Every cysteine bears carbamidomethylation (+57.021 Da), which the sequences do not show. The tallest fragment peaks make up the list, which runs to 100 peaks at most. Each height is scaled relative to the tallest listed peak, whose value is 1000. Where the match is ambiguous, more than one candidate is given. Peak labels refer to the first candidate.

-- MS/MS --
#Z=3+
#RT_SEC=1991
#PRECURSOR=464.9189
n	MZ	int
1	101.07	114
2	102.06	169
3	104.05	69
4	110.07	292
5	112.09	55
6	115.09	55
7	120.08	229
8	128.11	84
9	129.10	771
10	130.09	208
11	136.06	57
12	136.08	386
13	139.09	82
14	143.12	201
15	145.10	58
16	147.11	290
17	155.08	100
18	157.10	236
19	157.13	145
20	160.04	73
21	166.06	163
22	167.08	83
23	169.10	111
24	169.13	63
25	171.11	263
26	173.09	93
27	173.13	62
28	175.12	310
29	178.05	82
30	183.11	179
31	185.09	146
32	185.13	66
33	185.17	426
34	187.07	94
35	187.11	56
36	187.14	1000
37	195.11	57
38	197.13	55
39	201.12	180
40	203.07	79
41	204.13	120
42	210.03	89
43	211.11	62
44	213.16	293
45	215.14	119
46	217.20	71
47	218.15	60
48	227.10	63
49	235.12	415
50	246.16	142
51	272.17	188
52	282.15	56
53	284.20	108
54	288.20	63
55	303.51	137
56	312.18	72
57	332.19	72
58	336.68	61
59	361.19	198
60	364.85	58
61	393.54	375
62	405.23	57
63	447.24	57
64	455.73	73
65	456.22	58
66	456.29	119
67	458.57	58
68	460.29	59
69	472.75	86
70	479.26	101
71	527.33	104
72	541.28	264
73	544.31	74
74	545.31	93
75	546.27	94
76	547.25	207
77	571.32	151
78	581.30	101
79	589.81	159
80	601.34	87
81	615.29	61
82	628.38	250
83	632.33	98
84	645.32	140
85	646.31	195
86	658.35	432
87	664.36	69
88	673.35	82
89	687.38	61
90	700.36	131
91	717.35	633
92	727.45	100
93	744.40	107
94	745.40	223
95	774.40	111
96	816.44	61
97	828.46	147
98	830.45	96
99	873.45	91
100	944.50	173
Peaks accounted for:
110.07  immonium H
120.08  immonium F
129.10  y1-H2O
130.09  y1-NH3
147.11  y1
187.11  y2-NH3
187.14  a2
197.13  b2-H2O
204.13  y2
215.14  b2
284.20  a3
332.19  y4
361.19  y11+++
393.54  y12+++
405.23  internal PHAV
472.75  y10++
479.26  y5
541.28  y11++
581.30  y12-NH3++
589.81  y12++
601.34  b6-H2O
673.35  y7
774.40  y8
873.45  y9
944.50  y10
Likeliest peptide: TIPHAVTGHFGAGK - 0.99
Molecular formula: C63H97N19O17
Calculated monoisotopic mass: 1391.7310 Da
Backbone bonds with an ion: 10 of 13
Source protein: Small ribosomal subunit protein uS5 (rpsE, A0ABT6TC60)
Residues: 79-92

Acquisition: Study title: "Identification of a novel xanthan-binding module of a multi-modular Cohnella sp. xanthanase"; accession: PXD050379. Source species: Cohnella sp. Experimental condition: strain: 56 VKM B-36720; genome: JAZDQE000000000; material: culture supernatant (secretome); extract: in-gel tryptic digest. The digestion used trypsin. Mass spectrometer: Q Exactive HF. Fragmentation method: HCD.